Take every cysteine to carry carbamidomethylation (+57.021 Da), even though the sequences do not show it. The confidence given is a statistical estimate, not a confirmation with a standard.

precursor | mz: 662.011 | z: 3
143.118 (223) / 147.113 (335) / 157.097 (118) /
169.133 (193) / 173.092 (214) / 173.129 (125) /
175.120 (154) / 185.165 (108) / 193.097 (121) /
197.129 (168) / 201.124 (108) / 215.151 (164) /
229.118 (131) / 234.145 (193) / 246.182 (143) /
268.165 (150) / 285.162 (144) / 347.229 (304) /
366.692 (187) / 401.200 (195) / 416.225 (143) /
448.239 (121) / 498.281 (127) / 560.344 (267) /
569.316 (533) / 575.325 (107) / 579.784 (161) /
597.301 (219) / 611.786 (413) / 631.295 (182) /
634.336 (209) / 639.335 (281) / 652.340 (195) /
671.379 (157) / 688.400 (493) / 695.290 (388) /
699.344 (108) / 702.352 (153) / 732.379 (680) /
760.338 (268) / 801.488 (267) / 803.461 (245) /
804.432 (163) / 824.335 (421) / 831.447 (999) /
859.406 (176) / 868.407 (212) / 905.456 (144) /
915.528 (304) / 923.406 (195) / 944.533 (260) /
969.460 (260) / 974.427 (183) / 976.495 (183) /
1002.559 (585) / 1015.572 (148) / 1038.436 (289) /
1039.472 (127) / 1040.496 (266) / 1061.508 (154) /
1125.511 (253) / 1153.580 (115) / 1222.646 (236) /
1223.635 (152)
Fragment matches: 147.113 y1; 234.145 y2; 285.162 b5²⁺; 366.692 b6²⁺; 401.200 internal-SVDV; 416.225 b7²⁺; 448.239 y4; 498.281 b4; 569.316 b5; 634.336 y6; 699.344 y13-H2O²⁺; 732.379 b6; 831.447 b7; 868.407 y8; 905.456 y17-H2O²⁺; 944.533 b8; 969.460 y9; 976.495 y10-CH4SO; 1015.572 b9; 1040.496 y10; 1153.580 y11
Best candidate: RVNQAYVIATSM[Oxidation]SVDVSK
Chance of being right: 99%
Alternatives: none
Theoretical neutral mass: 1983.0095 Da; Taxon: Ectocarpus siliculosus; Order taken from the database: R1-Q4, S11-M12, S13-V14, D15-V16

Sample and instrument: The biological material was derived from Ectocarpus siliculosus. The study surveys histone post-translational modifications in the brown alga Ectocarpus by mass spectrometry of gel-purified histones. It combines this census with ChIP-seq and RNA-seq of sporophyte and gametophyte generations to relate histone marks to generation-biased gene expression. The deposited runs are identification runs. The sample: strain: Ec32; material: histones from isolated nuclei; extract: acid-extracted histones, SDS-PAGE gel band, protease digest. The proteins were cleaved with trypsin. Instrument: Q Exactive HF-X; fragmentation: HCD.